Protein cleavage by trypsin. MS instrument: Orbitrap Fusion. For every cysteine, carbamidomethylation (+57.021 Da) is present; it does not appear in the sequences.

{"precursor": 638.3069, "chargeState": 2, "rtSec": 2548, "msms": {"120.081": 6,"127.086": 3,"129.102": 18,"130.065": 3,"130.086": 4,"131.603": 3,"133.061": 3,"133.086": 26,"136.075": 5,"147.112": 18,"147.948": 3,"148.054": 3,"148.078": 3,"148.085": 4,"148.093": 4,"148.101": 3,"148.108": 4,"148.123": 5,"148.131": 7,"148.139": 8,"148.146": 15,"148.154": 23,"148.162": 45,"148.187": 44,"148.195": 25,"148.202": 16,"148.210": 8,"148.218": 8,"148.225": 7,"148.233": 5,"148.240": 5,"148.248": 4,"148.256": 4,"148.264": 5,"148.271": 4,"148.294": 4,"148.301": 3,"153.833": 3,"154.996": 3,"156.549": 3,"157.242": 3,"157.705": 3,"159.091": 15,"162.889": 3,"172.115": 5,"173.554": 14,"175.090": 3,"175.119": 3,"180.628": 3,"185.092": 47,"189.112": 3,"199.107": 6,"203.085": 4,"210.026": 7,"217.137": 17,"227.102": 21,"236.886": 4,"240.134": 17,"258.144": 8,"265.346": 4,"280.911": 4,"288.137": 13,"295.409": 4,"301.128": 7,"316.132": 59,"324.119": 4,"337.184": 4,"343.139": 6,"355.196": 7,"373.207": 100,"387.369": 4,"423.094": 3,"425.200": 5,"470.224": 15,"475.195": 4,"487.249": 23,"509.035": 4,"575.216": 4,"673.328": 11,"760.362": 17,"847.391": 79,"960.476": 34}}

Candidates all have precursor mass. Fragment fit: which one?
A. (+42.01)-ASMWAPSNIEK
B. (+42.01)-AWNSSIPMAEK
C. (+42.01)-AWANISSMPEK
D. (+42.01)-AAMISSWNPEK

D = (+42.01)-AAMISSWNPEK.

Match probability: 99%
Fragment annotation: 129.102: y1-H2O, 130.086: y1-NH3, 147.112: y1, 159.091: Imm-W, 175.090: internal-AM-CO, 185.092: b2, 199.107: internal-PE-CO, 203.085: internal-AM, 227.102: internal-PE, 258.144: y2-H2O, 288.137: a3, 301.128: internal-WN, 316.132: b3, 355.196: y3-H2O, 373.207: y3, 470.224: y4-NH3, 475.195: internal-SSWN, 487.249: y4, 673.328: y5, 760.362: y6, 847.391: y7, 960.476: y8